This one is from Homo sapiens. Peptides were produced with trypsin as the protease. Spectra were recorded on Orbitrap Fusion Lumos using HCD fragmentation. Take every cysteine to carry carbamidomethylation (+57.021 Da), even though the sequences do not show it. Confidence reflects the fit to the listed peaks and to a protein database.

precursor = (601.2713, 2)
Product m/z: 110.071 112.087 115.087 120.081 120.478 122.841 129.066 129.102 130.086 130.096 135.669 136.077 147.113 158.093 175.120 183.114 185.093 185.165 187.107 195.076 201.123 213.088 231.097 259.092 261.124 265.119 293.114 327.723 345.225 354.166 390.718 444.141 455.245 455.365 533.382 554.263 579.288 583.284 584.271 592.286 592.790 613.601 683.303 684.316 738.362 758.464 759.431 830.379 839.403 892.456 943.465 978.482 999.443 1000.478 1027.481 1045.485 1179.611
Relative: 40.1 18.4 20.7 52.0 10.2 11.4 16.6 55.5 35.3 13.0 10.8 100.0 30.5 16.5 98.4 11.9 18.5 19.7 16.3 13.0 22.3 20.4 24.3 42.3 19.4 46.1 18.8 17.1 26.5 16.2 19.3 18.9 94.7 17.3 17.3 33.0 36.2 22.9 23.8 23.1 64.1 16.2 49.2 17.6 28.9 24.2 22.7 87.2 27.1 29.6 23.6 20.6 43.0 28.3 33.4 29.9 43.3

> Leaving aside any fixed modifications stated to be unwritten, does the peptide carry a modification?
No, none.

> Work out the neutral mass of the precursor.
Take the m/z, subtract 1.00728, multiply what remains by 2, and you get 1200.528 Da.

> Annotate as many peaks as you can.
112.087 [immonium R-NH3] | 120.081 [immonium F] | 136.077 [immonium Y] | 158.093 [y1-NH3] | 175.120 [y1] | 231.097 [a2] | 259.092 [b2] | 354.166 [b3-H2O] | 554.263 [y4] | 683.303 [y5] | 830.379 [y6] | 943.465 [y7]

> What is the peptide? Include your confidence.
- EEIFEESYR, firm

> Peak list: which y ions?
y1, y4, y5, y6 and y7.

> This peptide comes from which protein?
E3 ubiquitin-protein ligase SMURF1 (SMURF1, Q9HCE7), residues 406 to 414; number of other genes with the same peptide: 1.